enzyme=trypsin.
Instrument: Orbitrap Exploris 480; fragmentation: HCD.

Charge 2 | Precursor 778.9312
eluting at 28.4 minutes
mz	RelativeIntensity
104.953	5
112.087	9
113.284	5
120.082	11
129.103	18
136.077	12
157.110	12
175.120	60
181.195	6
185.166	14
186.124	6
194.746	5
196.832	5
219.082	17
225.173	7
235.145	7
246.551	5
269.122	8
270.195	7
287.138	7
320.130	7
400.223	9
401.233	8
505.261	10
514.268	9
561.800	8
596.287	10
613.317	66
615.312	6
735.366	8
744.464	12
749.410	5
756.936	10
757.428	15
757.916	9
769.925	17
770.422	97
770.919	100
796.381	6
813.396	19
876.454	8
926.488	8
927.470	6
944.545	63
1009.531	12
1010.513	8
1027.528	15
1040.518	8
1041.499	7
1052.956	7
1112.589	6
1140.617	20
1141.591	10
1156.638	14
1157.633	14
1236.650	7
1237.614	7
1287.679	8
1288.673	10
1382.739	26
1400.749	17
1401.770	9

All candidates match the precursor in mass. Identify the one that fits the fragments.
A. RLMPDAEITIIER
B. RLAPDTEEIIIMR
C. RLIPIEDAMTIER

Answer: A
Per candidate, the matched b and y ions number 15 for A, 5 for B and 6 for C.

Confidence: confident, 99%
Ions assigned: 175.120 (y1), 744.464 (y6), 944.545 (y8), 1156.638 (y10), 1287.679 (y11), 1400.749 (y12), 270.195 (b2), 401.233 (b3), 613.317 (b5), 813.396 (b7), 926.488 (b8), 1027.528 (b9), 514.268 (b9++), 1140.617 (b10), 1382.739 (b12), 157.110 (y1-H2O), 287.138 (y2-NH3), 400.223 (y3-NH3), 596.287 (b5-NH3), 1010.513 (b9-NH3), 505.261 (b9-H2O++), 561.800 (b10-H2O++), 769.925 (p-H2O++), 770.422 (p-NH3++), 112.087 (R-NH3 immonium), 770.919 (p-NH3++ iso1), 1157.633 (y10 iso1), 1288.673 (y11 iso1)